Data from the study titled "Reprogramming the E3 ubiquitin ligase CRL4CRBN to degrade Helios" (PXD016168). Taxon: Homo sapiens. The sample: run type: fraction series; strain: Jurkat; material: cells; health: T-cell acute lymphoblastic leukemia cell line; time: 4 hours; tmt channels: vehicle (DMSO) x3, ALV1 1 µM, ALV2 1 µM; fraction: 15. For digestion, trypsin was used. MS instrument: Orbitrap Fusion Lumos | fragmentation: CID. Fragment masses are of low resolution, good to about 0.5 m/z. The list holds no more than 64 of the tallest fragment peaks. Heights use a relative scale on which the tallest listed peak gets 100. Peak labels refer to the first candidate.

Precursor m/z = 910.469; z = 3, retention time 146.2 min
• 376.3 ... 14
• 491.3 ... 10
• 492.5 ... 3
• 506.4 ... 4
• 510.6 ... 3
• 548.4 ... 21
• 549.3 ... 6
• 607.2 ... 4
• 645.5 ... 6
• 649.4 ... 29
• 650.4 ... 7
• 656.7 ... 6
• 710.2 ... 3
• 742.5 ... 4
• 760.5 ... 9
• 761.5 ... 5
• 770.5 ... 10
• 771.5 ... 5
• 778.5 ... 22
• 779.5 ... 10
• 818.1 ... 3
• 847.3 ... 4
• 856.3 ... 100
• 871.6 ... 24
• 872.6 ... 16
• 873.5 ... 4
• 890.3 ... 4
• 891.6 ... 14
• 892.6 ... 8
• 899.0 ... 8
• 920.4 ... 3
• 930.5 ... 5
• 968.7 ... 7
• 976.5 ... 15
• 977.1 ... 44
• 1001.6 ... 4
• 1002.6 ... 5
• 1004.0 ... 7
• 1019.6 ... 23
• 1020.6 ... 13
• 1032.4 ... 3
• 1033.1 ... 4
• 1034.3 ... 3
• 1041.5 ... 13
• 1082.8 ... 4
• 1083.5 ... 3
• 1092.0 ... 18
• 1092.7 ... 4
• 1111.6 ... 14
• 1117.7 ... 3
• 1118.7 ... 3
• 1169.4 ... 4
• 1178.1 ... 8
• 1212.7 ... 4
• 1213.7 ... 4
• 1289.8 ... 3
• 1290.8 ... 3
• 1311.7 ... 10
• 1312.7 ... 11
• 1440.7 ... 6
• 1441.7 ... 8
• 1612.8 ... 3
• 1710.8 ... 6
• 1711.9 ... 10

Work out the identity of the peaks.
- 376.3: y1 +K(+229.16)
- 491.3: y2 +D
- 548.4: y3 +G
- 649.4: y4 +T
- 778.5: y5 +E
- 891.6: y6 +L
- 1019.6: y7 +Q
- 510.6: y7++
- 1289.8: y10 +GNV
- 645.5: y10++
- 710.2: y11++ +E
- 506.4: b2 +(+229.16)-YL
- 770.5: b4 +TY
- 871.6: b5 +T
- 968.7: b6 +P
- 1212.7: b8 +ED
- 1311.7: b9 +V
- 1440.7: b10 +E
- 1710.8: b13 +GNV
- 856.3: b13++
- 976.5: b15++ +QL
- 1041.5: b16++ +E
- 1092.0: b17++ +T
- 760.5: y5-H2O
- 1001.6: y7-H2O
- 1002.6: y7-NH3
- 742.5: a4
- 492.5: y2 13C
- 549.3: y3 13C
- 650.4: y4 13C
- 771.5: b4 13C
- 779.5: y5 13C
- 872.6: b5 13C
- 892.6: y6 13C
- 1020.6: y7 13C
- 1290.8: y10 13C

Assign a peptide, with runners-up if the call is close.
- (+229.16)-YLTYTPEDVEGNVQLETGDK(+229.16), very high